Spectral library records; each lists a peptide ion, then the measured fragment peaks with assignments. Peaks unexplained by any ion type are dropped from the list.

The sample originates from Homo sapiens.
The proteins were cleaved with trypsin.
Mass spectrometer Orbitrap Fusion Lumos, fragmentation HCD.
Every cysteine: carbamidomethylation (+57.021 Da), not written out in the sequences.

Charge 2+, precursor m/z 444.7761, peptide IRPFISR
112.087 5 immonium R-NH3
158.093 8 y1-NH3
175.120 27 y1
245.128 21 y2-NH3
253.167 74 b2-NH3
262.153 4 y2
270.194 21 b2
310.184 16 y5 2+
358.213 8 y3-NH3
375.237 7 y3
379.722 7 y6-NH3 2+
388.235 8 y6 2+
435.772 10 p-H2O 2+
486.322 3 a4
514.317 12 b4
522.307 9 y4
599.406 11 a5
601.349 6 y5-H2O
602.335 8 y5-NH3
619.359 100 y5
627.401 9 b5
686.438 5 a6
714.434 7 b6
758.433 8 y6-NH3
Reliability: 99%

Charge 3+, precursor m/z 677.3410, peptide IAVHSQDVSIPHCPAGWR
175.120 11 y1
185.130 14 b2
207.125 10 int(PH-CO)
235.120 31 int(PH)
237.135 7 int(VH)
395.153 11 int(PHC)
421.259 10 b4
442.209 15 y7 2+
490.733 40 y8 2+
582.947 10 y15 3+
583.281 14 y15 3+ M+1
586.314 74 y5
746.346 59 y6
751.379 17 b7
805.388 9 y14 2+
850.445 13 b8
883.405 25 y7
919.469 31 b9-H2O
937.479 20 b9
980.459 100 y8
1032.553 15 b10-H2O
1050.560 8 b10
1180.572 10 y10
Reliability: 99%

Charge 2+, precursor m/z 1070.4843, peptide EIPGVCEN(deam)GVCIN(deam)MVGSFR
175.120 63 y1
215.141 27 a2
466.247 34 y4
696.357 75 y6
811.396 34 y7
949.429 47 y17 2+
1084.508 39 y9
1240.604 100 y11
1355.635 68 y12
1484.680 46 y13
1644.712 55 y14
Reliability: 98%